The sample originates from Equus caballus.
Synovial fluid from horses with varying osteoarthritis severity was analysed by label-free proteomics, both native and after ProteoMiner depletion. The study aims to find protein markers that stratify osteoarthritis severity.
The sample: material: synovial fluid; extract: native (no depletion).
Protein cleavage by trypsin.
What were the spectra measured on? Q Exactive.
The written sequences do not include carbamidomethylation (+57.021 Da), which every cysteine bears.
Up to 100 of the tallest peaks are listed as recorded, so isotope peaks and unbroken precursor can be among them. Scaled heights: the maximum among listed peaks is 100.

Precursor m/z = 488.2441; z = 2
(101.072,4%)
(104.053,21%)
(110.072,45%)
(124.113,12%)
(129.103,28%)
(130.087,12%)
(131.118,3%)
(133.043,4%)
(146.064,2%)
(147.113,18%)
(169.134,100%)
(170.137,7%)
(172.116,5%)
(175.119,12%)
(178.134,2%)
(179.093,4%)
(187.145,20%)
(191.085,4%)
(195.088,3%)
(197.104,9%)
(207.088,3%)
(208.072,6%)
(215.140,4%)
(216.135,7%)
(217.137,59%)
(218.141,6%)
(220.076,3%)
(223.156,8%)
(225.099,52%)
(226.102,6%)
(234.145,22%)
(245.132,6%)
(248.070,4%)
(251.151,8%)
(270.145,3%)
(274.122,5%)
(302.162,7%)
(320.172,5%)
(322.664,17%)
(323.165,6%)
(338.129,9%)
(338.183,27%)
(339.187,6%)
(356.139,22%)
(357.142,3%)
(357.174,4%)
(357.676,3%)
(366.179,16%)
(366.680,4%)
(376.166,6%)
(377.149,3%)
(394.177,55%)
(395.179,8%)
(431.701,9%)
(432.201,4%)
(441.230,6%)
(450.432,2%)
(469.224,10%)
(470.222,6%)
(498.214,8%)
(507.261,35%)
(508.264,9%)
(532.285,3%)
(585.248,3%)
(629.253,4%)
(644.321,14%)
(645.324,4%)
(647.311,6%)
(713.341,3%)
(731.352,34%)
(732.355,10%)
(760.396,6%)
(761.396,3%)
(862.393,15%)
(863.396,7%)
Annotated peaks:
imm M 104.053
imm H 110.072
y1-H2O 129.103
y1-NH3 130.087
imm C(cam) 133.043
y1 147.113
internal-SH-CO 197.104
internal-SH-H2O 207.088
y2-H2O 216.135
a2 217.137
a2 isotope 218.141
internal-CS-CO 220.076
internal-HI-CO 223.156
internal-SH 225.099
internal-SH isotope 226.102
y2 234.145
b2 245.132
internal-CS 248.070
internal-HI 251.151
internal-IC 274.122
internal-SHI-H2O 320.172
y5²⁺ 322.664
y5²⁺ isotope 323.165
internal-MSH-H2O 338.129
internal-SHI 338.183
internal-SHI isotope 339.187
internal-MSH 356.139
internal-MSH isotope 357.142
y6-H2O²⁺ 357.174
y6-H2O²⁺ isotope 357.676
y6²⁺ 366.179
y6²⁺ isotope 366.680
y3-H2O 376.166
y3-NH3 377.149
y3 394.177
y3 isotope 395.179
y7²⁺ 431.701
y7²⁺ isotope 432.201
a4 441.230
b4 469.224
internal-SHIC 498.214
y4 507.261
y4 isotope 508.264
y5 644.321
y5 isotope 645.324
y6-H2O 713.341
y6 731.352
y6 isotope 732.355
y7 862.393
y7 isotope 863.396
Putative IDs: {"IMSHICSK": "high"}
Elemental formula: C40H70N12O12S2
Calculated monoisotopic mass: 974.4678 Da
Precursor error: +6.0 ppm
Matched intensity: 75%
Bonds covered: 7 of 7
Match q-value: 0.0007
Neutral mass: 974.474 Da
Stretches of unproven order: none